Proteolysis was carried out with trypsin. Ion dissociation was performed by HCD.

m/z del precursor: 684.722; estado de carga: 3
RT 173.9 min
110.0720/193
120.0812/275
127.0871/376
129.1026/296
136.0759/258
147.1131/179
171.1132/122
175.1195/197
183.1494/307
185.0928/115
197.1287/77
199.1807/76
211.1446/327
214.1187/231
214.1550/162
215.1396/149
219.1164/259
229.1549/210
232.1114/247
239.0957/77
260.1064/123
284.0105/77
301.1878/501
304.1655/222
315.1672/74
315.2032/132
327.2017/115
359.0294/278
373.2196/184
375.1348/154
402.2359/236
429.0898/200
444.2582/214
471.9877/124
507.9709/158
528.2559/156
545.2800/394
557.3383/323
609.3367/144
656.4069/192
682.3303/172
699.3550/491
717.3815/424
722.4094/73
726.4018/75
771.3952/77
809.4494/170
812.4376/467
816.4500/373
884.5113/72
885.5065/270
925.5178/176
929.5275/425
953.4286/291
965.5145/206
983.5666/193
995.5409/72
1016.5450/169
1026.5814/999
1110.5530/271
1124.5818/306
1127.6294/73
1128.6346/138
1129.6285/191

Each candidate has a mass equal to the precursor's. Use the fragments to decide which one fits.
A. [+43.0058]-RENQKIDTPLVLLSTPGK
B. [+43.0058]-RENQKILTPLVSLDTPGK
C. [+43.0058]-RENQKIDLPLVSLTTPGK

[+43.0058]-RENQKILTPLVSLDTPGK, option B. Totals of matched b and y ions: 5 for A, 11 for B and 5 for C.

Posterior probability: 0.90
Next best: RENQK[+43.0058]ILTPLVSLDTPGK - 0.10
Explained peaks, taking the likeliest candidate:
y(1)-H2O	129.1026
y(1)	147.1131
y(3)	301.1878
y(4)	402.2359
b(5)-NH3	682.3303
b(5)	699.3550
y(7)	717.3815
b(6)	812.4376
y(8)	816.4500
b(7)	925.5178
y(9)	929.5275
b(8)	1026.5814
y(11)	1127.6294